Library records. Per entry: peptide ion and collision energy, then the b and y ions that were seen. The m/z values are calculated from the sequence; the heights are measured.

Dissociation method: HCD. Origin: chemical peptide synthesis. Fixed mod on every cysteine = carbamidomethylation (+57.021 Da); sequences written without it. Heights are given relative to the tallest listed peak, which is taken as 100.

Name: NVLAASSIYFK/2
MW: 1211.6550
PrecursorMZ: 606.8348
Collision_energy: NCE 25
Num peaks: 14
147.113 3 y1
214.119 64 b2
294.181 4 y2
327.203 31 b3
398.240 10 b4
457.245 7 y3
469.277 3 b5
500.279 4 y9++
570.329 2 y4
657.361 5 y5
744.393 15 y6
815.430 36 y7
886.467 67 y8
999.551 100 y9

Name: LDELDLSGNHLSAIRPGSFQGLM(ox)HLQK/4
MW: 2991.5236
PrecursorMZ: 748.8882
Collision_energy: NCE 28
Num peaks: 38
147.113 11 y1
229.118 100 b2
275.171 17 y2
358.161 77 b3
388.255 9 y3
471.245 9 b4
525.314 6 y4
586.272 11 b5
672.350 6 y5
679.367 3 y18+++
679.848 3 y12++
717.381 14 y19+++
736.388 11 y20+++
739.878 9 b14++
757.898 9 y13++
765.399 40 y21+++
786.388 3 b7
803.094 31 y22+++
814.440 11 y14++
841.436 89 y23+++
849.959 6 y15++
879.131 34 y24+++
893.475 37 y16++
894.966 6 b17++
922.145 37 y25+++
949.480 6 b26+++
950.017 20 y17++
960.487 40 y26+++
1018.547 9 y18++
1075.568 6 y19++
1076.045 3 b20++
1104.079 9 y20++
1104.556 11 b21++
1147.595 20 y21++
1204.137 3 y22++
1204.614 6 y10
1261.636 6 y11
1358.688 3 y12

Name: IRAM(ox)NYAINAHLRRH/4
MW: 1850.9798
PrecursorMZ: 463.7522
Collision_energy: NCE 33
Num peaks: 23
156.077 22 y1
244.636 3 b4++
270.192 6 b2
291.185 1 y4++
301.658 6 b5++
312.178 2 y2
339.534 2 y8+++
341.230 6 b3
359.715 1 y5++
383.189 5 b6++
395.233 7 y6++
452.255 48 y7++
488.265 16 b4
508.797 89 y8++
544.315 100 y9++
580.306 2 y14+++
581.363 1 y4
602.308 52 b5
625.847 9 y10++
682.868 4 y11++
756.386 1 y12++
765.371 7 b6
836.408 4 b7

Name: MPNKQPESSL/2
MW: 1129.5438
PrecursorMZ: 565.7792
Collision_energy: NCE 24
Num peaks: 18
132.102 5 y1
219.134 13 y2
229.101 5 b2
306.166 8 y3
343.143 3 b3
413.200 5 b7++
451.733 3 y8++
456.716 11 b8++
471.238 8 b4
500.259 100 y9++
532.261 29 y5
599.297 24 b5
660.320 5 y6
788.415 5 y7
825.392 11 b7
902.458 16 y8
912.424 11 b8
999.511 29 y9

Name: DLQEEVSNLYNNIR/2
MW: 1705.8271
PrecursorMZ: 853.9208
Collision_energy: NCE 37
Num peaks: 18
175.119 30 y1
229.118 34 b2
288.203 13 y2
357.177 24 b3
402.246 13 y3
486.219 18 b4
516.289 27 y4
615.262 7 b5
679.352 46 y5
714.330 2 b6
792.436 24 y6
906.479 29 y7
993.511 100 y8
1028.490 1 b9
1092.580 53 y9
1221.622 36 y10
1350.665 35 y11
1478.723 3 y12

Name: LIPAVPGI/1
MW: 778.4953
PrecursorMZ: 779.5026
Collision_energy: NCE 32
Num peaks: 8
189.123 1 y2
227.175 8 b2
286.176 100 y3
324.228 5 b3
385.245 9 y4
395.265 16 b4
494.334 16 b5
553.334 16 y6

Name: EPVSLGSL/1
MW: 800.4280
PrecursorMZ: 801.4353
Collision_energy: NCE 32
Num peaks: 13
132.102 18 y1
219.134 50 y2
227.103 32 b2
276.155 64 y3
326.171 32 b3
389.239 18 y4
413.203 100 b4
476.271 41 y5
526.287 32 b5
575.340 9 y6
583.309 41 b6
670.341 18 b7
672.393 23 y7

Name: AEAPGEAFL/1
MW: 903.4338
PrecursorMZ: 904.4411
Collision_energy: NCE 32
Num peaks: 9
201.087 31 b2
272.124 13 b3
279.170 16 y2
426.198 28 b5
555.241 24 b6
626.278 16 b7
633.324 100 y6
704.361 17 y7
773.346 6 b8

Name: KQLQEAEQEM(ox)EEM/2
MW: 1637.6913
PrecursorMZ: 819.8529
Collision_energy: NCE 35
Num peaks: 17
150.058 100 y1
257.161 37 b2
279.101 20 y2
370.245 53 b3
408.144 7 y3
414.217 14 b7++
478.246 14 b8++
498.303 32 b4
542.767 34 b9++
555.179 14 y4
616.285 14 b10++
627.346 53 b5
698.383 68 b6
827.426 84 b7
955.484 64 b8
1084.527 67 b9
1231.562 11 b10